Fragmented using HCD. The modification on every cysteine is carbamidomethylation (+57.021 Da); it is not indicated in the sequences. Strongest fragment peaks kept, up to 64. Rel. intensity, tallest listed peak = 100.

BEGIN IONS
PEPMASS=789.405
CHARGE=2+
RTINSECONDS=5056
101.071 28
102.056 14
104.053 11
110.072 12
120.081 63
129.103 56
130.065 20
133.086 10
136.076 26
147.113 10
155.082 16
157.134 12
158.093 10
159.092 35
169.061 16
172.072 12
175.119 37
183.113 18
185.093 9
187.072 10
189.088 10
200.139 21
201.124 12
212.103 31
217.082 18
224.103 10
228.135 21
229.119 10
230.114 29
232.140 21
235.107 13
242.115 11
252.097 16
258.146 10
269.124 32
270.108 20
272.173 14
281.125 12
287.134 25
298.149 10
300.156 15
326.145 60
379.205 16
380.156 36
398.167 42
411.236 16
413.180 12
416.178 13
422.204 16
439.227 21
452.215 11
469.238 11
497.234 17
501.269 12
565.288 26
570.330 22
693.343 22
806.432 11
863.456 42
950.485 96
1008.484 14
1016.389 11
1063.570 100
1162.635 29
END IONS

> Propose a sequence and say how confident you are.
1) EGTQVLSGIQWFGR, 99%

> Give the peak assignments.
101.071 [Q immonium] | 102.056 [a1] | 120.081 [F immonium] | 158.093 [y1-NH3] | 159.092 [W immonium] | 169.061 [b2-H2O] | 175.119 [y1] | 183.113 [internal-LS-H2O] | 187.072 [b2] | 200.139 [internal-QV-CO] | 201.124 [internal-LS] | 212.103 [internal-TQ-H2O] | 228.135 [internal-QV] | 230.114 [internal-TQ] | 232.140 [y2] | 258.146 [internal-LSG] | 269.124 [internal-GTQ-H2O] | 270.108 [b3-H2O] | 287.134 [internal-GTQ] | 379.205 [y3] | 398.167 [b4-H2O] | 416.178 [b4] | 497.234 [b5-H2O] | 565.288 [y4] | 693.343 [y5] | 806.432 [y6] | 863.456 [y7] | 950.485 [y8] | 1063.570 [y9] | 1162.635 [y10]

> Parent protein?
Integrin alpha-L (ITGAL, P20701), residues 570 to 583.

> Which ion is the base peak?
That's y9 at m/z 1063.570, in other words the last 9 residues (LSGIQWFGR), charge 1+.

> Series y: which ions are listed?
y1, y2, y3, y4, y5, y6, y7, y8, y9 and y10.

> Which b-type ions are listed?
b2 and b4.